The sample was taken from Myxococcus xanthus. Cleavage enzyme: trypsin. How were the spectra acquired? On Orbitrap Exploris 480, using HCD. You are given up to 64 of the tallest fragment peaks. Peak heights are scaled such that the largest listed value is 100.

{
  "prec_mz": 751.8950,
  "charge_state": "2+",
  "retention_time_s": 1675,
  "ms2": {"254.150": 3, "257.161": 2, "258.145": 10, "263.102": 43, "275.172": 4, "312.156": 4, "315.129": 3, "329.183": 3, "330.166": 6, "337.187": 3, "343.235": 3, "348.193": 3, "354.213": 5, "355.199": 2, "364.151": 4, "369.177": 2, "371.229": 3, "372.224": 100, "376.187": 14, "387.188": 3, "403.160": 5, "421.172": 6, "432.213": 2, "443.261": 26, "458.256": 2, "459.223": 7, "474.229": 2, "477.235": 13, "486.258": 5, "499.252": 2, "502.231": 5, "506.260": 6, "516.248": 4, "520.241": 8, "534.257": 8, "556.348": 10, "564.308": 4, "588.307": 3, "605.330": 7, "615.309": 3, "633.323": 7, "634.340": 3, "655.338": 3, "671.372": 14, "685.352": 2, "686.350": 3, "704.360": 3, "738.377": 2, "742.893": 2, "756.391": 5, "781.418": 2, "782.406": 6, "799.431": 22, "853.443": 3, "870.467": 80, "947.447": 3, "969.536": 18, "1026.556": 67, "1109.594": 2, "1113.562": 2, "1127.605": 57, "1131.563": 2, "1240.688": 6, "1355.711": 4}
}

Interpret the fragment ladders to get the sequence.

With a charge of 2+, the precursor at m/z 751.8950 amounts to 1501.775 Da as a neutral molecule.

For the y series, read from the C-terminus and start from water plus a proton (19.018):
y2 275.172: +256.154 = possibly K + Q (order not shown)
y3 372.224: +97.052 = P
y4 443.261: +71.037 = A
y5 556.348: +113.087 = L/I
y6 671.372: +115.024 = D
y7 799.431: +128.059 = Q
y8 870.467: +71.036 = A
y9 969.536: +99.069 = V
y10 1026.556: +57.020 = G
y11 1127.605: +101.049 = T
y12 1240.688: +113.083 = L/I
y13 1355.711: +115.023 = D
Final y -> MH+: 147.07 = F

We read the b series from the N-terminus, starting from a proton (1.007):
b2 263.102: +262.095 = possibly D + F, or M + M (order not shown)
b3 376.187: +113.085 = L/I
b4 477.235: +101.048 = T
b5 534.257: +57.022 = G
b6 633.323: +99.066 = V
b7 704.360: +71.037 = A
b9 947.447: +243.087 = possibly D + Q, or E + N, or G + W (order not shown)
b11 1131.563: +184.116 = possibly A + L/I (order not shown)
From the end of the b ladder to the whole peptide (MH+, less water): 353.21 = residues not identified by this step

So far the sequence reads FDLTGVAQDLAP<gap 256.154>, with masses in place of the unread parts. L is written for L/I.

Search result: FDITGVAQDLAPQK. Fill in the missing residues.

256.154 Da is QK, whose residues add up to 256.154.
The whole peptide comes to 1501.778 Da, against 1501.775 measured.

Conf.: 99%
Fragment ions: y2-H2O at 257.16, y2-NH3 at 258.15, b2 at 263.10, y2 at 275.17, internal DIT-H2O at 312.16, internal AQD at 315.13, internal TGVA at 329.18, internal DIT at 330.17, a3 at 348.19, y3-H2O at 354.21, y3-NH3 at 355.20, internal ITGV at 371.23, y3 at 372.22, b3 at 376.19, internal DITG at 387.19, y4 at 443.26, b4-H2O at 459.22, b4 at 477.24, a5 at 506.26, b5-H2O at 516.25, b5 at 534.26, y5 at 556.35, y11++ at 564.31, a6 at 605.33, b6-H2O at 615.31, b6 at 633.32, y6 at 671.37, b7-H2O at 686.35, b7 at 704.36, precursor-H2O++ at 742.89, y7-H2O at 781.42, y7-NH3 at 782.41, y7 at 799.43, y8-NH3 at 853.44, y8 at 870.47, b9 at 947.45, y9 at 969.54, y10 at 1026.56, y11-H2O at 1109.59, b11-H2O at 1113.56, y11 at 1127.61, b11 at 1131.56, y12 at 1240.69, y13 at 1355.71